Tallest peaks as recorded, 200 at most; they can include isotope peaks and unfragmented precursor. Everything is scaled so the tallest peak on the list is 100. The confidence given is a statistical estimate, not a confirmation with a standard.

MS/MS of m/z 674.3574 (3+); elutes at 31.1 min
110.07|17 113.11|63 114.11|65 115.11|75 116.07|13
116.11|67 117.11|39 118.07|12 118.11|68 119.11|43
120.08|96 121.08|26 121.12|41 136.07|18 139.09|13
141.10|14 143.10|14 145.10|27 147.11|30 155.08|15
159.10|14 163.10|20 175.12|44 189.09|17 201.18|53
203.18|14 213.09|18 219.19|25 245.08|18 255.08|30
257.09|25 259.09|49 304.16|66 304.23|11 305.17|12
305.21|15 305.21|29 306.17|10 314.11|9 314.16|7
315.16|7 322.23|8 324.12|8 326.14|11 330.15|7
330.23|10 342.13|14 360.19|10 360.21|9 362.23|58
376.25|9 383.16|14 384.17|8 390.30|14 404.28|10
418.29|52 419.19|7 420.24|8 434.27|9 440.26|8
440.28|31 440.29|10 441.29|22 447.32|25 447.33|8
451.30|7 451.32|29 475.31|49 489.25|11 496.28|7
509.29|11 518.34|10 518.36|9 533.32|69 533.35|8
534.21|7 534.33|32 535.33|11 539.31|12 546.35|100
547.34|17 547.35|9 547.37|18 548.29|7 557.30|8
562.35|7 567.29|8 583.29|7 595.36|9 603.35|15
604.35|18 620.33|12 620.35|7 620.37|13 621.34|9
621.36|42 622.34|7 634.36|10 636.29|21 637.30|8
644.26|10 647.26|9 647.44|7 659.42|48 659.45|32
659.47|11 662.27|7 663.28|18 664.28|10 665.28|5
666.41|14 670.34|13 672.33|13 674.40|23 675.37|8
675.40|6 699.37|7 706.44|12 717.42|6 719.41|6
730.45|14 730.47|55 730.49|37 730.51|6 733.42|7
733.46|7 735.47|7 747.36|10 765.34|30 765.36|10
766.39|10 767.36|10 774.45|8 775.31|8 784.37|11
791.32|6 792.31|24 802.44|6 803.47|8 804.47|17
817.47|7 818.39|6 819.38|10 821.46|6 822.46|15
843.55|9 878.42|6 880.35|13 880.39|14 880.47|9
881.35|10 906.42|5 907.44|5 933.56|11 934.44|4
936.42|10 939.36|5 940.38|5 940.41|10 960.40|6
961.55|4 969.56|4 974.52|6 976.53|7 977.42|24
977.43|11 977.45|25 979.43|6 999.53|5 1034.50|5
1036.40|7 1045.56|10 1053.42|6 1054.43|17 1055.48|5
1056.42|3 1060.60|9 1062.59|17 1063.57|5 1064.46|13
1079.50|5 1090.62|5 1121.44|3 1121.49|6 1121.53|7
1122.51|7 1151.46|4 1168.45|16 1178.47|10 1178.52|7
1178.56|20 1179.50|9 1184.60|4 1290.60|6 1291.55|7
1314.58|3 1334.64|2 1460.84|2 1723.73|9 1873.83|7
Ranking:
1. [iTRAQ8plex]-GIALALGGSPDEFEGQR	high, 99%
Modified residues: an iTRAQ 8-plex tag on the N-terminus; Elemental formula: C81[13C]7H141N24[15N]O29; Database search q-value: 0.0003; Residues whose order the peaks leave open: E12-F13, G15-Q16
Assigned peaks:
mz,ion
175.12,y1
360.19,y3
489.25,y4
765.36,y6
880.39,y7
977.43,y8
1064.46,y9
1121.49,y10
1178.52,y11
362.23,b1
475.31,b2
546.35,b3
659.45,b4
730.47,b5
843.55,b6
960.40,y8-NH3
447.32,a2
518.36,a3
315.16,int LGGS
113.11,tag reporter
114.11,tag reporter
115.11,tag reporter
116.11,tag reporter
117.11,tag reporter
118.11,tag reporter
119.11,tag reporter
121.12,tag reporter
547.35,b3 iso1

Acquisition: Derived from Arachis hypogaea. The sample: run type: fraction series; material: shell; extract: high-pH reversed-phase peptide fraction; itraq channels: mixed treatment conditions. The protein sample was treated with trypsin for digestion. The measurements were made on TripleTOF 5600.